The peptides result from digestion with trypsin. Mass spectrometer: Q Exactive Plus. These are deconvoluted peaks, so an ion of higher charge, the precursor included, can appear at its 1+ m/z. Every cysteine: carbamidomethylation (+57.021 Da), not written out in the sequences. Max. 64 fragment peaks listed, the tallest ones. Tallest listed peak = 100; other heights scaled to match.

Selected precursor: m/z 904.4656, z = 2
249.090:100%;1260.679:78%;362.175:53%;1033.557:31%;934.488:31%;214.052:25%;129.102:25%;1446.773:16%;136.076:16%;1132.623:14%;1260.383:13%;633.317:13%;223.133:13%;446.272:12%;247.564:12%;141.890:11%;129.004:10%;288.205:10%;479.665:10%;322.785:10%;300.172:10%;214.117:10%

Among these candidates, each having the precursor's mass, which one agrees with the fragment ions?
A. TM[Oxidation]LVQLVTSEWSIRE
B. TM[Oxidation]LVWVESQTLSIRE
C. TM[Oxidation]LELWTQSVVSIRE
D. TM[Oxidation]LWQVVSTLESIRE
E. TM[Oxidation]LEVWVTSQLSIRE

D, that is, TM[Oxidation]LWQVVSTLESIRE. How many b and y ions does each candidate match? 3 for A, 3 for B, 3 for C, 8 for D and 3 for E.

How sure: very strong
Fragment ions:
* 633.317 = y5
* 934.488 = y8 +STL
* 1033.557 = y9 +V
* 1132.623 = y10 +V
* 1260.679 = y11 +Q
* 1446.773 = y12 +W
* 249.090 = b2 +TM[Oxidation]
* 362.175 = b3 +L
* 300.172 = int(LW)